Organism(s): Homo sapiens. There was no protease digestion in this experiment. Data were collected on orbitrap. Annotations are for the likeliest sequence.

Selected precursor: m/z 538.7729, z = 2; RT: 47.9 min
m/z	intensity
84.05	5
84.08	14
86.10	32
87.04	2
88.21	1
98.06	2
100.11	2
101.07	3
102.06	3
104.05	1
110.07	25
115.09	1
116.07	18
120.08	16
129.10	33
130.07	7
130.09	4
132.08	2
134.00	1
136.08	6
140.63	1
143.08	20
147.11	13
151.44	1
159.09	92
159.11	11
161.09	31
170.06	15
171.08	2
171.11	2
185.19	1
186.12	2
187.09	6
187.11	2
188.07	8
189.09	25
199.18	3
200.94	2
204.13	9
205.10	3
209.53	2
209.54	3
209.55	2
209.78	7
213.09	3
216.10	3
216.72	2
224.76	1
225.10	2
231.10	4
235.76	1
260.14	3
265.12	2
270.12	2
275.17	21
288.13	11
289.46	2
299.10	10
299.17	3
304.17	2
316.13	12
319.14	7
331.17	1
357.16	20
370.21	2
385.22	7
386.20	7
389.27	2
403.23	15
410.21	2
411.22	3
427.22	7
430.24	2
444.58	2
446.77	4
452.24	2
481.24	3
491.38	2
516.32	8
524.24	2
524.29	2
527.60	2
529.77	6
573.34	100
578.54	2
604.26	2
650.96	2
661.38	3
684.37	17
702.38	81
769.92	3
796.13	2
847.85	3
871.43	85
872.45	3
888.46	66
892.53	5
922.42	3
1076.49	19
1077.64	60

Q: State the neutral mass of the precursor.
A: 1075.531 Da. Working: subtract the proton mass 1.00728 from the m/z, then multiply by 2.

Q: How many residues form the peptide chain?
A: 10 amino acid residues.

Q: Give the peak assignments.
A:
147.11 → y1 +K
204.13 → y2 +G
275.17 → y3 +A
403.23 → y4 +Q
516.32 → y5 +I
573.34 → y6 +G
702.38 → y7 +E
888.46 → y8 +W
189.09 → b2 +ST
129.10 → y1-H2O
130.09 → y1-NH3
186.12 → y2-H2O
187.11 → y2-NH3
385.22 → y4-H2O
386.20 → y4-NH3
684.37 → y7-H2O
871.43 → y8-NH3
171.08 → b2-H2O
357.16 → b3-H2O
161.09 → a2
529.77 → precursor-H2O 2+
171.11 → internal GI
260.14 → internal TW-CO
270.12 → internal TW-H2O
288.13 → internal TW
299.17 → internal GIQ
316.13 → internal WE
370.21 → internal GIQA
84.05 → immonium E-H2O
84.08 → immonium K-NH3
86.10 → immonium L/I
101.07 → immonium Q
102.06 → immonium E
159.09 → immonium W

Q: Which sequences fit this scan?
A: STWEGIQAGK
Reliability: 0.99
Runners-up: none